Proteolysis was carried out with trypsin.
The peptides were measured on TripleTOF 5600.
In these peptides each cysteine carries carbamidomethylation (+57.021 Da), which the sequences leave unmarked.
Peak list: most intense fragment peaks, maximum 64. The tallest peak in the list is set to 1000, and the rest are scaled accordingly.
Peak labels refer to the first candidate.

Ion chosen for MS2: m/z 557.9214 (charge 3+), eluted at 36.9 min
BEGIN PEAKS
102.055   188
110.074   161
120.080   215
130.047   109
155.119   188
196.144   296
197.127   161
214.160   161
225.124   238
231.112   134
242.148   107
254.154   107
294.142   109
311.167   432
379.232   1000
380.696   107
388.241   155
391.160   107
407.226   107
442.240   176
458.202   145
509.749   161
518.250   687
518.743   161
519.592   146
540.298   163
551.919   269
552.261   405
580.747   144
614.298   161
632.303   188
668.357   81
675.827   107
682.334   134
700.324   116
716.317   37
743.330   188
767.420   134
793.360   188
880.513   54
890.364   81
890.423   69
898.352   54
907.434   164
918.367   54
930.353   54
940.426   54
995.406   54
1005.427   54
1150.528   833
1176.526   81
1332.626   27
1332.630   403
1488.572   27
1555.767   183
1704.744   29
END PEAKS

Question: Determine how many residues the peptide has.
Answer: It contains 13 residues.

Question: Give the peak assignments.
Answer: 388.241 = y3 +GRR; 380.696 = y6++ +ENE; 907.434 = y7 +F; 518.250 = y8++ +Q; 1150.528 = y9 +D; 632.303 = y10++ +I; 242.148 = b2 +QL; 614.298 = y5-NH3; 743.330 = y6-NH3; 890.423 = y7-NH3; 1332.630 = y11-H3PO4; 225.124 = b2-NH3; 311.167 = b3-H3PO4; 700.324 = b12-H3PO4++; 551.919 = precursor-H2O+++; 391.160 = DQF internal; 102.055 = imm E; 120.080 = imm F

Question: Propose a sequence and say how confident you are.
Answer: QLS(ph)IDQFENEGRR
Estimated confidence: 0.99
Alternatives: none

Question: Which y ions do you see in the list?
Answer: y3, y6, y7, y8, y9 and y10.

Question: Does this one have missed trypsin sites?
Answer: Uncut after R12; total 1.

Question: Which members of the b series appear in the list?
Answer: b2.

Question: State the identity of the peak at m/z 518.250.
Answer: The ion observed at m/z 518.250 is y8++. It represents the last 8 residues (QFENEGRR), charge 2+.